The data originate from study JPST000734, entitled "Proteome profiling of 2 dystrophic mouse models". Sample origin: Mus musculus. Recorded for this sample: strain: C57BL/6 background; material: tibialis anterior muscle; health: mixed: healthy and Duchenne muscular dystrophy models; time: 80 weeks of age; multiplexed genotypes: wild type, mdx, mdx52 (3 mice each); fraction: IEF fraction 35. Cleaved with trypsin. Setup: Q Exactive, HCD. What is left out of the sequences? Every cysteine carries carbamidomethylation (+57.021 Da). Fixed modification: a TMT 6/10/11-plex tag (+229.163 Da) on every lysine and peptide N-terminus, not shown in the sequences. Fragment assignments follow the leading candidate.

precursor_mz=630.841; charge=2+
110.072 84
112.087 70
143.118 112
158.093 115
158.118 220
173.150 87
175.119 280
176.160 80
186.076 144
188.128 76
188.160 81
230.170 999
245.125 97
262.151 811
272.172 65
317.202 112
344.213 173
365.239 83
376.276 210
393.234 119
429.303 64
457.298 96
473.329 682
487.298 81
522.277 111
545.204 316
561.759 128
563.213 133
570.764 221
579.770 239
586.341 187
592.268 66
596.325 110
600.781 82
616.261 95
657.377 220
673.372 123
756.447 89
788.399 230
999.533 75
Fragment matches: y1 = 175.119, y2 = 262.151, b1 = 344.213, b2 = 457.298, b3 = 586.341, b4 = 657.377, b5 = 756.447, b7 = 999.533, y1-17 = 158.093, y2-17 = 245.125, a2 = 429.303, Imm-R-17 = 112.087, cleaved tag = 230.170
Suggested sequence: NLEAVQDSR (high, 99%)
Modified residues: only the fixed ones | Chemical formula: C49[13C]4H90N15[15N]O19 | Calculated mass: 1259.6673 Da | Share of listed intensity explained: 44% | Backbone bonds with an ion: 7 of 8 | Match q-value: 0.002 | Precursor neutral mass: 1259.667 Da | Residues the ladder does not order: Q6-D7